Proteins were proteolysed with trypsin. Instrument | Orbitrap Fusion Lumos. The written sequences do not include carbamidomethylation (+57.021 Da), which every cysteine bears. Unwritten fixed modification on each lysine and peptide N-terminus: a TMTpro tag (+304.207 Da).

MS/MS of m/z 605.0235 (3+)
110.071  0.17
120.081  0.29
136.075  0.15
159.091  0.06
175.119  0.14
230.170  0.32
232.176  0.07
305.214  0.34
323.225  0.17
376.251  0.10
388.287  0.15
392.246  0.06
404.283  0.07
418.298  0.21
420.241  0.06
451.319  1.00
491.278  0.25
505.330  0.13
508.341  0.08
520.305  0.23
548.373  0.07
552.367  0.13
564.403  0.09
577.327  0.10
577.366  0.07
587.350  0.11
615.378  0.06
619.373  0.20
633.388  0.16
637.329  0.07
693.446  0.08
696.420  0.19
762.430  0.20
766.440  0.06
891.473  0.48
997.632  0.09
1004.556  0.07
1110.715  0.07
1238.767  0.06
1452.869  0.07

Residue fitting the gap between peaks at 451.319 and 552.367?
With a residue mass of 101.048, threonine (T) matches the gap of 101.048.

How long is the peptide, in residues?
Its length is 11 residues.

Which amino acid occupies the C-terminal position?
Lysine, symbol K.

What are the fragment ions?
mz,ion
451.319,y1
552.367,y2
696.420,y4
418.298,b1
505.330,b2
633.388,b3
762.430,b4
891.473,b5
1004.556,b6
615.378,b3-H2O
305.214,whole tag

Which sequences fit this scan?
LSQEEILGSTK (99%)

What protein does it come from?
Kinesin light chain 4 (Klc4, Q9DBS5), residues 17 to 27.

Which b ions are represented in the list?
b1, b2, b3, b4, b5 and b6.

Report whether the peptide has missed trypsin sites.
There are none.

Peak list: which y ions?
y1, y2 and y4.